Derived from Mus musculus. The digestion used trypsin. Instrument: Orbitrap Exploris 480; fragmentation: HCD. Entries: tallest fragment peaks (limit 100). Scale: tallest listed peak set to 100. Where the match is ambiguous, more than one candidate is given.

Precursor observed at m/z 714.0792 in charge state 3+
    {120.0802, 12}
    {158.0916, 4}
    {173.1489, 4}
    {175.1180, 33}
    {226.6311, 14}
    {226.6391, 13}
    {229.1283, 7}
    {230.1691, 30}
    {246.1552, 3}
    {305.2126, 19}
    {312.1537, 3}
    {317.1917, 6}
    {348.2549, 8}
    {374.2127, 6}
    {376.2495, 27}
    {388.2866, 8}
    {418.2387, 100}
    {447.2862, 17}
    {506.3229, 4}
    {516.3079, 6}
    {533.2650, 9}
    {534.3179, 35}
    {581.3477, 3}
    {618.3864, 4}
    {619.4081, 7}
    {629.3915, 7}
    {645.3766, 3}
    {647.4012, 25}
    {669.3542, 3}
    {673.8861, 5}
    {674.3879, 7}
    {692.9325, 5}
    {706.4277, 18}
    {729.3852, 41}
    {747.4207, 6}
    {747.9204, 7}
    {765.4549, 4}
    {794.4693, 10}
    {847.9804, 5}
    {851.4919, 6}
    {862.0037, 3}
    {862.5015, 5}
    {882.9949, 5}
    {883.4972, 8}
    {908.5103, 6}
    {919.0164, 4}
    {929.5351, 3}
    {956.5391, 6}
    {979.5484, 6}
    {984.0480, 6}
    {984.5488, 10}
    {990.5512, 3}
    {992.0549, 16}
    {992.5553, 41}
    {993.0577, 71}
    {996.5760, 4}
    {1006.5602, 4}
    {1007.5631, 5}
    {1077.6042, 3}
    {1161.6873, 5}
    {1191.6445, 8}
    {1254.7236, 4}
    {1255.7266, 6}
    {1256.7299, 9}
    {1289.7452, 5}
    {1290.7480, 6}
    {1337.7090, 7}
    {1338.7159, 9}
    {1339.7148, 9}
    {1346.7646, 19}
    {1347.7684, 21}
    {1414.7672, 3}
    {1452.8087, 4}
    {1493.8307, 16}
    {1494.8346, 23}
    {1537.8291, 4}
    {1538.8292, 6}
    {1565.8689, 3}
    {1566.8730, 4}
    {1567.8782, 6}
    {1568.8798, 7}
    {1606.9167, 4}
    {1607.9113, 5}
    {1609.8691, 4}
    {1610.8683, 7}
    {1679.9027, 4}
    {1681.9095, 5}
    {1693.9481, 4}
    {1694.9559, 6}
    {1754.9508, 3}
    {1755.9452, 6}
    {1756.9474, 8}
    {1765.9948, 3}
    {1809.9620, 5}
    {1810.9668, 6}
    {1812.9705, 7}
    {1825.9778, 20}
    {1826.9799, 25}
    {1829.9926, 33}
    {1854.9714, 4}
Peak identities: imm(F) = 120.0802 | y1-NH3 = 158.0916 | y1 = 175.1180 | y2-NH3 = 229.1283 | y2 = 246.1552 | cleaved tag = 305.2126 | int PVD = 312.1537 | y3 = 317.1917 | a1 = 348.2549 | b1 = 376.2495 | y4 = 418.2387 | b2 = 447.2862 | a3 = 506.3229 | b3-H2O = 516.3079 | y5 = 533.2650 | b3 = 534.3179 | y8 2+ = 581.3477 | int GGAK[+304.2071] = 618.3864 | a4 = 619.4081 | b4-H2O = 629.3915 | y10 2+ = 645.3766 | b4 = 647.4012 | y11 2+ = 673.8861 | y11 2+ iso1 = 674.3879 | b9 2+ = 706.4277 | y7 = 729.3852 | y12 2+ = 747.4207 | y12 2+ iso1 = 747.9204 | b5 = 794.4693 | b6 = 851.4919 | b12 2+ = 862.0037 | b12 2+ iso1 = 862.5015 | y15 2+ = 882.9949 | y15 2+ iso1 = 883.4972 | b7 = 908.5103 | b8 = 979.5484 | y8 = 1161.6873 | y10 = 1289.7452 | y10 iso1 = 1290.7480 | y11 = 1346.7646 | y11 iso1 = 1347.7684 | y12 = 1493.8307 | y12 iso1 = 1494.8346 | y13 = 1606.9167 | y13 iso1 = 1607.9113 | y14 = 1693.9481 | y14 iso1 = 1694.9559
Likeliest peptide: [+304.2071]-AASIFGGAK[+304.2071]PVDTAAR (secure)
Molecular formula: C83[13C]14H160N22[15N]4O27
Bond coverage: 14 of 15
Species: Mus musculus
Residues whose order the peaks leave open: P10-V11